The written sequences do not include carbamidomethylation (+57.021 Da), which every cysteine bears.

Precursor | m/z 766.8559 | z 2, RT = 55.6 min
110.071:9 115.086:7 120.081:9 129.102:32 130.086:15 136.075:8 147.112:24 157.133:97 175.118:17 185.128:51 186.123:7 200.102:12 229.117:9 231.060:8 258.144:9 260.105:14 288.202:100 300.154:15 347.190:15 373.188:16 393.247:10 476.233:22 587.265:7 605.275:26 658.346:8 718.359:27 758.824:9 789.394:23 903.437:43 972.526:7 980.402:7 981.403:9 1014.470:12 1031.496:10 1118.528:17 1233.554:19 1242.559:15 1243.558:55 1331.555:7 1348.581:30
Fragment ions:
m/z 147.11: y1 +K
m/z 347.19: y3 +AE
m/z 476.23: y4 +E
m/z 605.28: y5 +E
m/z 718.36: y6 +L
m/z 789.39: y7 +A
m/z 903.44: y8 +N
m/z 1031.50: y9 +Q
m/z 1118.53: y10 +S
m/z 1233.55: y11 +D
m/z 1348.58: y12 +D
m/z 185.13: b2 +AL
m/z 300.15: b3 +D
m/z 129.10: y1-H2O
m/z 130.09: y1-NH3
m/z 258.14: y2-H2O
m/z 587.27: y5-H2O
m/z 1014.47: y9-NH3
m/z 1331.56: y12-NH3
m/z 157.13: a2
m/z 229.12: internal LD
m/z 231.06: internal DD
Plausible peptides:
  ALDDSQNALEEAEK: 99%
Modified residues: none; Formula: C62H101N17O28; Theoretical neutral mass: 1531.7002 Da; Mass error: -1.9 ppm; Explained intensity: 62%; Bond coverage: 11 of 13

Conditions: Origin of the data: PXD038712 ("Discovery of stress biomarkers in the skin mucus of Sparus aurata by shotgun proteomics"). Species of origin: Sparus aurata. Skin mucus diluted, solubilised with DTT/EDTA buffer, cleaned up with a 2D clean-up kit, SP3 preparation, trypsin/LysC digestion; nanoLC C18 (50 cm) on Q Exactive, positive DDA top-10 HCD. Recorded for this sample: material: skin mucus; treatment: hypoxia. Digestion protease: trypsin. The experiment used Q Exactive as its mass spectrometer.